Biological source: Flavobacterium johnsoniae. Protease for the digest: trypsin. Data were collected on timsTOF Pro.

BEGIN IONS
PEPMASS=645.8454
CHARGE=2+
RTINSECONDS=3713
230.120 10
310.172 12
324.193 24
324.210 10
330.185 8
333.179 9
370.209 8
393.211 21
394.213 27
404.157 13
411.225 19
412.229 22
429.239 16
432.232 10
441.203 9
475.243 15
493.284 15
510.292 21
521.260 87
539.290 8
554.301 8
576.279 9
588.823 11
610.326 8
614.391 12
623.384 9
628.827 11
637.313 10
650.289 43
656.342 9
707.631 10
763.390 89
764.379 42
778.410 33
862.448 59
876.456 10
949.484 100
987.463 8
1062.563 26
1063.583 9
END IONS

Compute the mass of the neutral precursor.
First m/z − 1.00728, then × 2: 1289.676 Da.

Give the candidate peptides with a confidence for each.
EVLSVLESATDK
Probability: 0.99

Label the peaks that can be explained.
[(324.193, "b_3-H2O"), (411.225, "b_4-H2O"), (429.239, "b_4"), (475.243, "y_9 2+"), (510.292, "b_5-H2O"), (521.260, "y_5"), (623.384, "b_6-H2O"), (650.289, "y_6"), (763.390, "y_7"), (862.448, "y_8"), (949.484, "y_9"), (1062.563, "y_10")]